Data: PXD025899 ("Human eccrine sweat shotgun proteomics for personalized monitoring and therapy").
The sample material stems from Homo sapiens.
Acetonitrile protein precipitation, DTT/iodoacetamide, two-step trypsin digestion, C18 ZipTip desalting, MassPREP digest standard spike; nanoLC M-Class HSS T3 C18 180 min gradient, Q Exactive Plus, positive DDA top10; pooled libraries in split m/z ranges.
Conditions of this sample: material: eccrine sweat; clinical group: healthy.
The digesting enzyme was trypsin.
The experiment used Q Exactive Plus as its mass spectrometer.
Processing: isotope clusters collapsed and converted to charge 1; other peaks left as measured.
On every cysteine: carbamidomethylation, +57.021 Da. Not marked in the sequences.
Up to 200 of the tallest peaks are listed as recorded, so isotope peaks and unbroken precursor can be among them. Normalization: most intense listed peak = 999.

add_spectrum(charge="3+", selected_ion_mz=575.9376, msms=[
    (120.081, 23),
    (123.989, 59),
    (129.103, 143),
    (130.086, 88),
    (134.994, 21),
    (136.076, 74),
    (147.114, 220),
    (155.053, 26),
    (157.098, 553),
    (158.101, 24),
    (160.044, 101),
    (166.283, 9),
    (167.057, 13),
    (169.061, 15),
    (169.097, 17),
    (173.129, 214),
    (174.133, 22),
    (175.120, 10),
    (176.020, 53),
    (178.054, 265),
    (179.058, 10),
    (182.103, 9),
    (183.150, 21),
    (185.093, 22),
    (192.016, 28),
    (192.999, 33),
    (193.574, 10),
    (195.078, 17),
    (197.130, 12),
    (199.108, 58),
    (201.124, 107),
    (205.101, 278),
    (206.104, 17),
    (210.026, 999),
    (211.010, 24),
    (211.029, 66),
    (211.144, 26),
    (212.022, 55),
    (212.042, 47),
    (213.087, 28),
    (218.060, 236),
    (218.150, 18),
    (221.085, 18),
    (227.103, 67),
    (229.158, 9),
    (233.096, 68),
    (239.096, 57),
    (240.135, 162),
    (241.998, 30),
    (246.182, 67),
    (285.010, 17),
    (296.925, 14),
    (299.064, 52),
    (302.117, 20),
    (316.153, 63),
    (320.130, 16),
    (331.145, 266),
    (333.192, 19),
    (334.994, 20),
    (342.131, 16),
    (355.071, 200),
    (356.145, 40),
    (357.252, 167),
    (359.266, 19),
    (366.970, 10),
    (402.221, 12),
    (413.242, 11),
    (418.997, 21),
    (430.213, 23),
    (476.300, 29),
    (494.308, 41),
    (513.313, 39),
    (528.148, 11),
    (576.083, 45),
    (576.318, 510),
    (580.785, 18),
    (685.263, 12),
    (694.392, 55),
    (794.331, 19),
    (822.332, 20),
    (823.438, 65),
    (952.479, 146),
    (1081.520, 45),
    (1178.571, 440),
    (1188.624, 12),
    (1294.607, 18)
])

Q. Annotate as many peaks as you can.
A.
y1 +K	147.114
y3 +PI	357.252
y4 +H	494.308
y6 +AE	694.392
y7 +E	823.438
y8 +E	952.479
y9 +E	1081.520
y10 +P	1178.571
b2 +TM	233.096
b3 +S	320.130
y1-H2O	129.103
y1-NH3	130.086
y4-H2O	476.300
y10-H2O 2+	580.785
b3-H2O	302.117
a2	205.101
internal SLD	316.153
internal DPE	342.131
internal PEE	356.145
a2 M+1	206.104

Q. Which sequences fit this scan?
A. TMSLDPEEEAEHPIK, very high, 99%

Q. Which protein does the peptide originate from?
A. Protein-glutamine gamma-glutamyltransferase E (TGM3, Q08188), residues 540 to 554.

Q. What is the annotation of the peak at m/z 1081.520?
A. m/z 1081.520 corresponds to y9, i.e. the last 9 residues (EEEAEHPIK), charge 1+.

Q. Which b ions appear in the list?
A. b2 and b3.

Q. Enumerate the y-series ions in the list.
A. y1, y3, y4, y6, y7, y8, y9 and y10.